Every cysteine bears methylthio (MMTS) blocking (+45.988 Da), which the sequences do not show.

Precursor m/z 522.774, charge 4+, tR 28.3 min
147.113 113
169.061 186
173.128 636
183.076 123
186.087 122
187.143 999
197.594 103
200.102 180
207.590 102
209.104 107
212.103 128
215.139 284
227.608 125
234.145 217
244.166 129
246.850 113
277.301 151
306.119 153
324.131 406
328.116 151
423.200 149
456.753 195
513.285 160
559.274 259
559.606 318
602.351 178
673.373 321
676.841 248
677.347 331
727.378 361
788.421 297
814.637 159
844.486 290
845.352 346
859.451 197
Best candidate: TLVVHADPDDLGKGGHELSK
Estimated probability: 0.90
Modified residues: none; Chemical formula: C90H146N26O31; Bonds covered: 8 of 19; Neutral mass: 2087.067 Da
Marked peaks:
147.113,y1
187.143,a2
215.139,b2
234.145,y2
324.131,int. HAD
328.116,int. DPD
423.200,int. VHAD
456.753,y9++
513.285,y10++
559.274,y16+++
559.606,y16+++ 13C
676.841,y13++
677.347,y13++ 13C
727.378,y7

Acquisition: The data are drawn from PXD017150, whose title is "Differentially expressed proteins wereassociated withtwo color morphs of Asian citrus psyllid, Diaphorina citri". Sample origin: Diaphorina citri. Cleavage enzyme: trypsin. Data were collected on Q Exactive.